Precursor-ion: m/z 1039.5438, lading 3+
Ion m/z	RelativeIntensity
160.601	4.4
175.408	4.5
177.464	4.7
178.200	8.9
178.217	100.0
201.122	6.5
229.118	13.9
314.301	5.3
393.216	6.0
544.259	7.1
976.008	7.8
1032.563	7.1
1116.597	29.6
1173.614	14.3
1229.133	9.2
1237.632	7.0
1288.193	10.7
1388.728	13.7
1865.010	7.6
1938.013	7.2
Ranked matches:
1. VELSDVQNPAISITENVLHFK(gg)AQGHGAK | 75%
2. VELSDVQNPAISITENVLHFKAQGHGAK(gg) | 15%
The doubt is over which residue is modified.
Protein's organism: Homo sapiens | Observed mass: 3115.610 Da
Interpreted peaks for the first candidate: y17 2+ = 976.008 | y18 2+ = 1032.563 | y20 2+ = 1116.597 | y21 2+ = 1173.614 | y22 2+ = 1237.632 | b2 = 229.118 | b5 = 544.259 | y22-NH3 2+ = 1229.133 | a2 = 201.122

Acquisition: The sample comes from Homo sapiens. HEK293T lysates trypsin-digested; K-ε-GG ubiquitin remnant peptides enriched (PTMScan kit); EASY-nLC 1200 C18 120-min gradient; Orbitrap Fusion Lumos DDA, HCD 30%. Conditions of this sample: strain: HEK293T; material: cells; genotype: mysterin RING finger and ATPase mutant (H4014N/K2426A/K2775A) overexpression; extract: K-ε-GG ubiquitin remnant peptide enrichment. The peptides result from digestion with trypsin. Mass spectrometer Orbitrap Fusion Lumos, fragmentation HCD.